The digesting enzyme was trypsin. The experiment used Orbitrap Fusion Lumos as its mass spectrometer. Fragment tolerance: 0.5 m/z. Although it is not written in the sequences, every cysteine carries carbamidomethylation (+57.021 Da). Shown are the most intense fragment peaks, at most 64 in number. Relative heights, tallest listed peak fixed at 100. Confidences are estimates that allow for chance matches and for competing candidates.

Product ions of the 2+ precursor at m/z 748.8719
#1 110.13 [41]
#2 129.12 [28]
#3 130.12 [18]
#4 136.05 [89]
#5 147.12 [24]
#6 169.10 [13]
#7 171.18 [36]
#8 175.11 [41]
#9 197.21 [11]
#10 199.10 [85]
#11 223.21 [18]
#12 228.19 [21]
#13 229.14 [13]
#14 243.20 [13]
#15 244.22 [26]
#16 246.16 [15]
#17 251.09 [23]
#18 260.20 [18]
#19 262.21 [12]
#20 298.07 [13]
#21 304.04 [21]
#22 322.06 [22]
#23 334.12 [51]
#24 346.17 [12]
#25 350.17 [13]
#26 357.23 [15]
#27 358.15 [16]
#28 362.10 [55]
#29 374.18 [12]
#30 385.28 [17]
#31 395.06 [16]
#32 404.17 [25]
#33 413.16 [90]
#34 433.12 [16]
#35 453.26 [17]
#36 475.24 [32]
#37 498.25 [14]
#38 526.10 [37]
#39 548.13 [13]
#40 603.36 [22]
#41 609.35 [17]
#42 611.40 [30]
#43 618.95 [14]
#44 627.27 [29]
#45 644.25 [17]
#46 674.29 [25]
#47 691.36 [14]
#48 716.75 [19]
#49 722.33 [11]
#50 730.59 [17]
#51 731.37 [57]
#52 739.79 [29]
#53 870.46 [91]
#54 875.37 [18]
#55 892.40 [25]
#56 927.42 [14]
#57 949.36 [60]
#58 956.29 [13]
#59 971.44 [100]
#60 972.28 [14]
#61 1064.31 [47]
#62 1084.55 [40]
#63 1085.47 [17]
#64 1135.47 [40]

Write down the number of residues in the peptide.
It contains 12 residues.

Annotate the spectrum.
y_1 175.11, y_3 385.28, y_5 644.25, y_7 870.46, y_8 971.44, y_9 1084.55, y_10++ 611.40, y_11++ 691.36, b_3 413.16, b_4 526.10, b_5 627.27, b_3-H2O 395.06, a_4 498.25, parent-H2O++ 739.79, immonium H 110.13, y_8 13C 972.28, y_9 13C 1085.47

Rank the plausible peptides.
DCHITPEMKPIR, 99%

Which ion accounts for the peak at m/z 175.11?
m/z 175.11 is identified as y_1, representing the last residue (R), charge 1+.

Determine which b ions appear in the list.
b3, b4 and b5.

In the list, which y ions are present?
y1, y3, y5, y7, y8, y9, y10 and y11.